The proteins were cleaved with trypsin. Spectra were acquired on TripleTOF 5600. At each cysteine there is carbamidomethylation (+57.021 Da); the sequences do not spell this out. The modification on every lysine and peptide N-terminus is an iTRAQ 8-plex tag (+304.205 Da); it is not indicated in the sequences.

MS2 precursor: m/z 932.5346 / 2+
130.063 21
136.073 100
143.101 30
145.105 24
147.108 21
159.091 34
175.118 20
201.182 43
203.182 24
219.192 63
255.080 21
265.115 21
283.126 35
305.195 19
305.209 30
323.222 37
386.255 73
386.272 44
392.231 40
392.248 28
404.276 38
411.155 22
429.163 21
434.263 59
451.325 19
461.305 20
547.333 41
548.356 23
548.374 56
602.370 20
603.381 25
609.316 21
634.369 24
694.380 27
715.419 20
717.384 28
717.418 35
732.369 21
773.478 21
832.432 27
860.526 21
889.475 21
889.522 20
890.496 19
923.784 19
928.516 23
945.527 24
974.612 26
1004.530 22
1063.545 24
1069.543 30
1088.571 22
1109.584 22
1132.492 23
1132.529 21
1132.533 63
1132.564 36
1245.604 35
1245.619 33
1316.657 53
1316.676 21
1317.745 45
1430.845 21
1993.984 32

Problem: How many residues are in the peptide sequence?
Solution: Residues: 13.

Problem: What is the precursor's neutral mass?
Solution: 1863.055 Da, where the mass equals 2 times (m/z − 1.00728).

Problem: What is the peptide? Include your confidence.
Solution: EISLLNPVWVYAR - 0.99

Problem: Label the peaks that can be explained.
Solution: {"immonium Y": 136.07, "b1+": 434.26, "y11+": 1317.75, "b2+": 547.33, "immonium W": 159.09, "y5+": 694.38, "b3+": 634.37, "y8+": 1004.53, "b5+": 860.53, "y1+": 175.12, "y7+": 890.50}

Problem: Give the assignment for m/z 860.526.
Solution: m/z 860.526 is due to b5+, that is, the first 5 residues (EISLL), charge 1+.

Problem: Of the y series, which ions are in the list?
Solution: y1, y5, y7, y8 and y11.

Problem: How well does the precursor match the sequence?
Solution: Error -0.8 ppm vs. calculated m/z 932.5353.